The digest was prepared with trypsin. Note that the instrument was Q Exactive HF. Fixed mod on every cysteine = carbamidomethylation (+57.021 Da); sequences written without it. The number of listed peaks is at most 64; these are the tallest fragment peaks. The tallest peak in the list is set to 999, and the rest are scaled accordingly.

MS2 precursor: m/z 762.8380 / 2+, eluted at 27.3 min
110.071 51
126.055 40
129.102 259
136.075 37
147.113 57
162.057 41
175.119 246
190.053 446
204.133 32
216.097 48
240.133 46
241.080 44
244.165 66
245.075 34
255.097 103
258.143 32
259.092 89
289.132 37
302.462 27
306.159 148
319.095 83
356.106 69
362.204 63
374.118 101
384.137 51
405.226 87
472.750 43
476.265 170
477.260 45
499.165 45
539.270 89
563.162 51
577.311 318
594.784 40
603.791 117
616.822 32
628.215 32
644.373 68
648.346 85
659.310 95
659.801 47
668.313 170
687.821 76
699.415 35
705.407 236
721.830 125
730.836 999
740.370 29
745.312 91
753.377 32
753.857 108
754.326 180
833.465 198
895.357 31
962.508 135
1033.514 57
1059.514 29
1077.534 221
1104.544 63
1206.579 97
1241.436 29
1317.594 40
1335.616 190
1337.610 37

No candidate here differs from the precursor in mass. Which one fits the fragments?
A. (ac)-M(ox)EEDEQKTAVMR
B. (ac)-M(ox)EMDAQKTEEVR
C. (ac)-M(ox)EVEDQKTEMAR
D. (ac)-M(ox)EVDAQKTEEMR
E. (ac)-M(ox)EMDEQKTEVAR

A = (ac)-M(ox)EEDEQKTAVMR.

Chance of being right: 99%
Peaks accounted for:
mz,ion
730.84,prec-CH4SO²⁺
190.05,b1
577.31,y5
175.12,y1
705.41,y6
1077.53,y9
833.47,y7
1335.62,y11
754.33,prec-NH3²⁺
476.27,y4
668.31,y11²⁺
306.16,y2
962.51,y8
603.79,y10²⁺
255.10,b2-CH4SO
374.12,EED internal
1206.58,y10
659.31,y11-H2O²⁺
259.09,EE internal
539.27,y9²⁺
405.23,y3
319.10,b2
356.11,EED-H2O internal
384.14,b3-CH4SO
563.16,b4
659.80,y11-NH3²⁺
499.17,b4-CH4SO
241.08,EE-H2O internal
472.75,y8-H2O²⁺
162.06,a1
594.78,y10-H2O²⁺
289.13,y2-NH3
245.08,ED internal
1059.51,y9-H2O